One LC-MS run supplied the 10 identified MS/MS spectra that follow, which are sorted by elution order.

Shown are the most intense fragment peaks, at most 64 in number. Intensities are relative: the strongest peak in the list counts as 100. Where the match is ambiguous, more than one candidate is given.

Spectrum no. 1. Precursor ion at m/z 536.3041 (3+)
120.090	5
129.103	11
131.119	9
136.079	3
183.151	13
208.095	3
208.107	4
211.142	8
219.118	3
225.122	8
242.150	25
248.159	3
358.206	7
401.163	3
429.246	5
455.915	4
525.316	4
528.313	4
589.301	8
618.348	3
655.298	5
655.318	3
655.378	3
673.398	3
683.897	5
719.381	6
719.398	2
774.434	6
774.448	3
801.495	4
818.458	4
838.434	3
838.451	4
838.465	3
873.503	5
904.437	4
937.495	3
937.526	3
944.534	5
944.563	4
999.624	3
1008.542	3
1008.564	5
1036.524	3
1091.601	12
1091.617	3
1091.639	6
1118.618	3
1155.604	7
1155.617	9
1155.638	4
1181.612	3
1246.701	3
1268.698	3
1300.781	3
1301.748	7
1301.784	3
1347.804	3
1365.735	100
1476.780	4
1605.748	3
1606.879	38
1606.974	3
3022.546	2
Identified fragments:
1365.735 → y12
242.150 → b2
1155.617 → y10
225.122 → b2-NH3
1301.748 → y12-CH4SO
719.381 → y6-H2O
429.246 → internal PIFA
528.313 → internal PIFAV
838.451 → y7
1476.780 → y13-NH3
1008.542 → y9
937.526 → y8
248.159 → y2
774.448 → y7-CH4SO
673.398 → y6-CH4SO
1268.698 → y11
1091.617 → y10-CH4SO
Call: IQPIFAVTSRM(+15.99)VKT [0.99]

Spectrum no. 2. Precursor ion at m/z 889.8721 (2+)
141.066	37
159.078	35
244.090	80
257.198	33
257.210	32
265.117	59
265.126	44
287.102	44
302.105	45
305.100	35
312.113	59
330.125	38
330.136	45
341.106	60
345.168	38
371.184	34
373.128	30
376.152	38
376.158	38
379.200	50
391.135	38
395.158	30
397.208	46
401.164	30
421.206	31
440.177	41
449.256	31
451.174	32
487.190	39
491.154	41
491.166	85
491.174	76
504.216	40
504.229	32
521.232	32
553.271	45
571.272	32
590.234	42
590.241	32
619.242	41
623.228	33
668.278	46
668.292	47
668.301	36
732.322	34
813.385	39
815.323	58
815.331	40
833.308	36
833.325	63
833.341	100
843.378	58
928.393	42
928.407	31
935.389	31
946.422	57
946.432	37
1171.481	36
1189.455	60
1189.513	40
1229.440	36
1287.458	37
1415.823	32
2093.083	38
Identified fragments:
833.341 → b7
491.174 → y5
833.325 → y8
312.113 → b3-H2O
815.323 → b7-H2O
946.422 → b8
668.292 → b6-H2O
553.271 → b5-H2O
287.102 → y3-H2O
1189.513 → b10
504.216 → internal LQDM(+15.99)
376.152 → y4
330.125 → b3
1171.481 → b10-H2O
590.241 → y6
571.272 → b5
928.407 → b8-H2O
401.164 → internal VDAD
Call: EAELQDM(+15.99)INEVDADGN [0.90]

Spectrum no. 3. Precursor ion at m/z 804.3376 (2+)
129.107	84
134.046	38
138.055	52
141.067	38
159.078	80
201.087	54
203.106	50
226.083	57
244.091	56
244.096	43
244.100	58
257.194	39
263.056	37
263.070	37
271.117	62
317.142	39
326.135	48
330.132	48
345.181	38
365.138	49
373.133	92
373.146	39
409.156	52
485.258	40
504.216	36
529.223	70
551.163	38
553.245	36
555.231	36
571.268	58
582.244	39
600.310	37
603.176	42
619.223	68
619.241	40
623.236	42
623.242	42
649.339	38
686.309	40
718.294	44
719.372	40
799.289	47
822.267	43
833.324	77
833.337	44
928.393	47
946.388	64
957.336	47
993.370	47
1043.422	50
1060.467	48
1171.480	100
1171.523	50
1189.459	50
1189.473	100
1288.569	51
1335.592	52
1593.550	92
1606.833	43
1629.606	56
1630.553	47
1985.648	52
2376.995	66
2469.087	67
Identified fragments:
1171.480 → b10-H2O
571.268 → b5
201.087 → b2
1288.569 → b11
1043.422 → b9-NH3
1060.467 → b9
330.132 → b3
928.393 → b8-H2O
833.337 → b7
686.309 → b6
134.046 → y1
Call: EAELQDM(+15.99)INEVDAD [0.98]

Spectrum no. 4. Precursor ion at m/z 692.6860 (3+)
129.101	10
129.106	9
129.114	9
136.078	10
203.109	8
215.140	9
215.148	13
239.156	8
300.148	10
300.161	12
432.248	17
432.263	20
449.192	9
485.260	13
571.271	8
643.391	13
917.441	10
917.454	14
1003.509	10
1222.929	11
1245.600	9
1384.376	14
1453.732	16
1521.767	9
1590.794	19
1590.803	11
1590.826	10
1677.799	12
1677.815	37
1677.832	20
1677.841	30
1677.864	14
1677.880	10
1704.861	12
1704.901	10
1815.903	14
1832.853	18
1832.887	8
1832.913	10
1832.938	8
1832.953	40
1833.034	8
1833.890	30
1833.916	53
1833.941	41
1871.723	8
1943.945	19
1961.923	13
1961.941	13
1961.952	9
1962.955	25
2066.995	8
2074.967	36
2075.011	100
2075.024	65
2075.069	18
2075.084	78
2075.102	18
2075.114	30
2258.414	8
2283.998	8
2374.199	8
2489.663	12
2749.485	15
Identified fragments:
1833.916 → y15
1962.955 → y16
1677.832 → y13
432.263 → y3
1453.732 → y11
917.454 → b8
1815.903 → y15-H2O
300.161 → b3
1590.803 → y12
1003.509 → y8
215.140 → a2
129.114 → imm. R
Call: LEGVSHFFRELAEEKRE [0.99]

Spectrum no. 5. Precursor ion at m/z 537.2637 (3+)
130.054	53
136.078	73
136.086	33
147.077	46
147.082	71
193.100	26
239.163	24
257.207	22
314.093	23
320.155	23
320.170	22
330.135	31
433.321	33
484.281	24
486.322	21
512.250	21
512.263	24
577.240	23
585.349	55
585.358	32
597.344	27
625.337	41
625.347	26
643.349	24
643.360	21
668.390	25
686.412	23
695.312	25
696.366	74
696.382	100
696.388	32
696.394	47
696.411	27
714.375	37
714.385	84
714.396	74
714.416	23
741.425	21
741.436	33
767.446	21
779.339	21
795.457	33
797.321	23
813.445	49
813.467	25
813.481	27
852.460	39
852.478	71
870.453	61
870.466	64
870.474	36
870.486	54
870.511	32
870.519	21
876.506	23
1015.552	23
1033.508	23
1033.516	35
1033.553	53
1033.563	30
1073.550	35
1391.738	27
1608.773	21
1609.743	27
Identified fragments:
696.382 → b6-H2O
714.396 → b6
136.078 → imm. Y
852.478 → b8-H2O
585.349 → internal PRFIA
870.486 → b8
1033.553 → b9
147.077 → y1
795.457 → b7-H2O
625.347 → b5-H2O
813.467 → b7
512.263 → b4-H2O
577.240 → y5
1015.552 → b9-H2O
643.360 → b5
Call: EPRFIAVGYVDDTQ [0.90]

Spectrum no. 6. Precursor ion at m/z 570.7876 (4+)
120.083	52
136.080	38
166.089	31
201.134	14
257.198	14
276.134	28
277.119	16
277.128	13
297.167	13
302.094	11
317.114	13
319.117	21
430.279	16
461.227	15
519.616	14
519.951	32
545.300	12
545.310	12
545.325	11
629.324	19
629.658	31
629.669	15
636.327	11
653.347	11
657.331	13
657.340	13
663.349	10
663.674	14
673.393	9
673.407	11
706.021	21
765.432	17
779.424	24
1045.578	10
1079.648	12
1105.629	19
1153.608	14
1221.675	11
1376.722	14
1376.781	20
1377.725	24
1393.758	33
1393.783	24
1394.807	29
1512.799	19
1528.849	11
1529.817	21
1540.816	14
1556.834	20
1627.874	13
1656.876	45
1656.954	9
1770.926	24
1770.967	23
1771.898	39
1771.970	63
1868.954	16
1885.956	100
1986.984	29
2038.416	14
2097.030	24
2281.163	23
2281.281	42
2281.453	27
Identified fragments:
1885.956 → b17
120.083 → imm. F
166.089 → y1
629.658 → b17³⁺ iso1
1986.984 → b18
276.134 → y2-H2O
1770.926 → b16
1393.783 → b13
2097.030 → b19-H2O
1556.834 → b14
629.324 → b17³⁺
277.119 → y2-NH3
1868.954 → b17-NH3
519.616 → b14³⁺
1376.722 → b13-NH3
657.331 → y17³⁺
653.347 → b6
1528.849 → a14
636.327 → b6-NH3
Call: RPGRGEPRFIAVGYVDDTQF [0.90]

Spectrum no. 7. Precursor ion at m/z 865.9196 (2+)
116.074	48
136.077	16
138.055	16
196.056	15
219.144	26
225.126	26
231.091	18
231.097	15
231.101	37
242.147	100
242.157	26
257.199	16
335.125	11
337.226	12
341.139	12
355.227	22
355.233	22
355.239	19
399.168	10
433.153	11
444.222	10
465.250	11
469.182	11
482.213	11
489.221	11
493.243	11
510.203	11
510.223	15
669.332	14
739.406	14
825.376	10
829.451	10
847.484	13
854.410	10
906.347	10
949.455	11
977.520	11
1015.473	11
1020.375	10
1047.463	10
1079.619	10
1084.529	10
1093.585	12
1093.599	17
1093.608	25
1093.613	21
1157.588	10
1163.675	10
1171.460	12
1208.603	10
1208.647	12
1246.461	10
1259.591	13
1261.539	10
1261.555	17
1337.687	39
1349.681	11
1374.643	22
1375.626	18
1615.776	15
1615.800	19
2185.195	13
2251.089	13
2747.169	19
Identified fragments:
242.147 → b2
1337.687 → b11
225.126 → b2-NH3
355.233 → b3
1093.613 → b9
136.077 → imm. Y
231.097 → y2
1615.776 → b13
847.484 → b7
1208.647 → b10
337.226 → b3-H2O
977.520 → b8-NH3
Call: IQLIQNHFVDEYDP [0.99]

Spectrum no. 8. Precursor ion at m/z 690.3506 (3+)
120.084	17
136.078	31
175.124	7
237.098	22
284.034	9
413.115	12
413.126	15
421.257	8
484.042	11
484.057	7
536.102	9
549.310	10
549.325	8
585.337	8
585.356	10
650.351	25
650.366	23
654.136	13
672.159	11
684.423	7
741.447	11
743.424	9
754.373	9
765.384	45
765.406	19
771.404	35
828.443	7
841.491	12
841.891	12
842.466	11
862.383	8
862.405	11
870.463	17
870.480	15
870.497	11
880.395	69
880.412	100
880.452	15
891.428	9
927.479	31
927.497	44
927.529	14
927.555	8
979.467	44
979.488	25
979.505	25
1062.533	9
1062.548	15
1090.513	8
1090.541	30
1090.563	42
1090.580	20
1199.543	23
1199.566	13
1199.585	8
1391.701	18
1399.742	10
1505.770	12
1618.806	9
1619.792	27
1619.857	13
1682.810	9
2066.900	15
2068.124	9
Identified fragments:
880.412 → y7
765.384 → y6
927.497 → b9
1090.563 → b10
771.404 → b7
136.078 → imm. Y
979.488 → y8
650.366 → y5
870.480 → b8
1199.566 → y10
862.405 → y7-H2O
549.310 → y4
421.257 → y3
Call: GEPRFIAVGYVDDTQFVR [0.99]

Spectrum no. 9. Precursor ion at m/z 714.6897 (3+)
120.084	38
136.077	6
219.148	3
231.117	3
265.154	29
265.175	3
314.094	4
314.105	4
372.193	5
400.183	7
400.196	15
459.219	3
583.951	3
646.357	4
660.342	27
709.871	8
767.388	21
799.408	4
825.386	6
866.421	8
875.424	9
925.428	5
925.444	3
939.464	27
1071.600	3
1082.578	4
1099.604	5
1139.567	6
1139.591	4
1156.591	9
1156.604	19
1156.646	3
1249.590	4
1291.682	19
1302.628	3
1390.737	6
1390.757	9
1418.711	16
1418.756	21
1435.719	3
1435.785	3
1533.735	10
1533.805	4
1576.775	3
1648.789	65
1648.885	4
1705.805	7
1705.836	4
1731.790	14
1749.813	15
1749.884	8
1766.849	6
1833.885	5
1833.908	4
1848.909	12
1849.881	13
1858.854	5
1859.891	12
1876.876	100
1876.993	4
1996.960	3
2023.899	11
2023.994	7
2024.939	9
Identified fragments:
1648.789 → b15
265.154 → y2
939.464 → b17²⁺
660.342 → b12²⁺
1418.756 → b13
767.388 → b14²⁺
1156.604 → b11
400.196 → b4
1859.891 → b17-H2O
875.424 → b16²⁺
1390.757 → a13
866.421 → b16-H2O²⁺
1749.884 → b16
709.871 → b13²⁺
136.077 → b3²⁺
1099.604 → b10
1533.805 → b14
1139.591 → b11-NH3
1082.578 → b10-NH3
1071.600 → a10
Call: GRGEPRFISVGYVDDTQFV [0.99]

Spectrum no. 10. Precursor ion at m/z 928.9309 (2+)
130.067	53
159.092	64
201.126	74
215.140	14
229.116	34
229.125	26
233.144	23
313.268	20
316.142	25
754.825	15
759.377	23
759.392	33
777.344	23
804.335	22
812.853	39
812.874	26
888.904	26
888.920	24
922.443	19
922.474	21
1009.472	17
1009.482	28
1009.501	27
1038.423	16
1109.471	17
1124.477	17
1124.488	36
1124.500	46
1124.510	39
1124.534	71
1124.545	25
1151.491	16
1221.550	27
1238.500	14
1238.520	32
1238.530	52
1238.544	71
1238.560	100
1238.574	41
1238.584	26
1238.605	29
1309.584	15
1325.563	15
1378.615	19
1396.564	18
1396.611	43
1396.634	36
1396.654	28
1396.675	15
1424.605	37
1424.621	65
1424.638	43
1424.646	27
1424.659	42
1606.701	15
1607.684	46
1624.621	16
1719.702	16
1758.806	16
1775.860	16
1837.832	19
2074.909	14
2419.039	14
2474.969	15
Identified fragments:
1238.560 → b11
201.126 → a2
159.092 → imm. W
1607.684 → b14-NH3
1124.510 → b10
229.116 → b2
759.392 → b7
1221.550 → b11-NH3
1424.646 → b12
1009.501 → b9
812.874 → b14²⁺
777.344 → b13²⁺
922.474 → b8
1606.701 → b14-H2O
215.140 → y2-H2O
Call: DLSSLSRYSDNWEAIT [0.99]

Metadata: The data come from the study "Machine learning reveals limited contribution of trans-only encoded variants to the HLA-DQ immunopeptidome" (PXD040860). Origin (species): Homo sapiens. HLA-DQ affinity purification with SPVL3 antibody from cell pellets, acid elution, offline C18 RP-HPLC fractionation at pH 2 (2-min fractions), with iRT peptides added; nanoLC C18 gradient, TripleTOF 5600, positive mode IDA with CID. Experimental condition: run type: fraction series; strain: IHW09084; material: HLA-homozygous B lymphoblastoid cells; medium: RPMI with 15% fetal bovine serum and sodium pyruvate; extract: HLA-DQ-bound peptides (SPVL3 antibody affinity eluate); fraction: RP-HPLC fraction 23. Was there a digestion step? No, the peptides were measured without protease treatment. The experiment used TripleTOF 5600 as its mass spectrometer.